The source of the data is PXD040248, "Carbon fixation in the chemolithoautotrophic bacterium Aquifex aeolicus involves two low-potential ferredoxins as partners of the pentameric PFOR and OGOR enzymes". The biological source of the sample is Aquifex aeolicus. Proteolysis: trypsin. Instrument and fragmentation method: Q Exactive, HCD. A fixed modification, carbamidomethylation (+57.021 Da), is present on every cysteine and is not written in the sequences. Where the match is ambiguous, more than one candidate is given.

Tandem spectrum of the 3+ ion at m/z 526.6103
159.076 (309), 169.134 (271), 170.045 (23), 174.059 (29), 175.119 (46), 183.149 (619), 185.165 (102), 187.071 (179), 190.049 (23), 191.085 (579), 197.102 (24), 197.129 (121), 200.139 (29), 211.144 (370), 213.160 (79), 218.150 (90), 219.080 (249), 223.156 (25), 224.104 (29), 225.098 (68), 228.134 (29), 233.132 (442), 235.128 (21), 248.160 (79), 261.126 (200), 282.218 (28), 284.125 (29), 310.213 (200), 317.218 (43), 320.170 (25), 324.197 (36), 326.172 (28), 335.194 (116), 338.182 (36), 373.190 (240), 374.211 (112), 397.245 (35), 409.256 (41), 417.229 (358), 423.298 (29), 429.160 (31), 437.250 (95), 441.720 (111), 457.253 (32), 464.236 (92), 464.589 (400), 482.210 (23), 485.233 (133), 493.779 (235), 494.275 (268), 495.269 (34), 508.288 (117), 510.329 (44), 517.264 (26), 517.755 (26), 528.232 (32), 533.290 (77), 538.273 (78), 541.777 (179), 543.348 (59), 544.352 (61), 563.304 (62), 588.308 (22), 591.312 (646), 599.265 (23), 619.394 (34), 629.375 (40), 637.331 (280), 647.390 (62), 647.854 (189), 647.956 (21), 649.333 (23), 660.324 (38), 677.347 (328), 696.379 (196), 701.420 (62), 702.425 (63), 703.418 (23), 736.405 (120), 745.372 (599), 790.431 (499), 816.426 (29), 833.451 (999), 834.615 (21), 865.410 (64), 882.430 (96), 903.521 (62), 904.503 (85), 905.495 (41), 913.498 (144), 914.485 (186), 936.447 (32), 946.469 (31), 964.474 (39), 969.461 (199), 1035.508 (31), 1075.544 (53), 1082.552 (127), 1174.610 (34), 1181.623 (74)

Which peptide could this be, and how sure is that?
GEPIVISHPDSEVAK
How sure: 99%

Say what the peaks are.
159.076 -> a2 | 187.071 -> b2 | 200.139 -> y2-H2O | 218.150 -> y2 | 284.125 -> b3 | 310.213 -> internal-PIV | 317.218 -> y3 | 320.170 -> internal-ISH-H2O | 338.182 -> internal-ISH | 373.190 -> y7++ | 417.229 -> b8++ | 423.298 -> internal-PIVI | 429.160 -> internal-PDSE | 437.250 -> internal-VISH | 441.720 -> y8++ | 464.589 -> y13+++ | 485.233 -> y9++ | 510.329 -> internal-PIVIS | 528.232 -> internal-PDSEV | 533.290 -> y5 | 541.777 -> y10++ | 591.312 -> y11++ | 599.265 -> internal-PDSEVA | 647.390 -> internal-PIVISH | 647.854 -> y12++ | 745.372 -> y7 | 833.451 -> b8 | 865.410 -> y8-NH3 | 882.430 -> y8 | 969.461 -> y9 | 1082.552 -> y10 | 1181.623 -> y11
Probable second peptide in the scan: M[Oxidation]LINVESTK, charge 2, m/z 525.78; its peaks: 248.160 -> y2 | 261.126 -> b2 | 335.194 -> y3 | 374.211 -> b3 | 464.236 -> y4 | 563.304 -> y5 | 677.347 -> y6 | 790.431 -> y7